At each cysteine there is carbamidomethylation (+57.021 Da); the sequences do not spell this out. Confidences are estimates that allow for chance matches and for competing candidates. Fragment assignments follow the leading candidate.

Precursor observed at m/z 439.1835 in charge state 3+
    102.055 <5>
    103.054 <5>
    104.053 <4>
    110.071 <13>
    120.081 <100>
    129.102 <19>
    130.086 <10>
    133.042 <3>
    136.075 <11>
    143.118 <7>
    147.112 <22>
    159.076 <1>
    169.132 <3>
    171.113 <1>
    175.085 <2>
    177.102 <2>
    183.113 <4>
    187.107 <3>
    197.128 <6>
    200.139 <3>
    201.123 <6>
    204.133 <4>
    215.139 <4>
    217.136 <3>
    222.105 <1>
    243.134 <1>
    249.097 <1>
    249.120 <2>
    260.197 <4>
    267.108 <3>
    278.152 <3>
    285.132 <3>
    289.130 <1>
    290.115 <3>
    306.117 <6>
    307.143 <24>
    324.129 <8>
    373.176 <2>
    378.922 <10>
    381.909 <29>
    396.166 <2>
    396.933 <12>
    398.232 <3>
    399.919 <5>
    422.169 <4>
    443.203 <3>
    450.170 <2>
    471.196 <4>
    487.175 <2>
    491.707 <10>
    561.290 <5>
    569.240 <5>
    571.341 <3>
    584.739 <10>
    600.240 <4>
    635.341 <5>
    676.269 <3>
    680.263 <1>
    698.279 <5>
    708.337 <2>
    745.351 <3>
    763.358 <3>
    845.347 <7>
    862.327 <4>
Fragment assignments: 120.081 = immonium F, 307.143 = y2, 147.112 = y1, 129.102 = y1-H2O, 110.071 = immonium H, 491.707 = y7^2, 584.739 = y9^2, 130.086 = y1-NH3, 324.129 = int GEH, 845.347 = y6, 306.117 = int GEH-H2O, 698.279 = y5, 102.055 = immonium E, 569.240 = y4, 471.196 = b4, 422.169 = y3, 443.203 = a4, 285.132 = int HF, 290.115 = y2-NH3, 133.042 = immonium C(cam), 267.108 = int EH, 177.102 = a2, 680.263 = y5-H2O, 249.097 = int EH-H2O, 289.130 = y2-H2O
Top hit: FGEHFEFDCK
Est. probability: 0.99
Mods: only the fixed ones
Mass error: -4.0 ppm
Share of listed intensity explained: 61%
Source protein: Mucin-2 (MUC2, Q02817)
Location: 4937-4946
Residues the ladder does not order: G2-E3

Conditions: The sample derives from Homo sapiens. Fragmentation was done with HCD.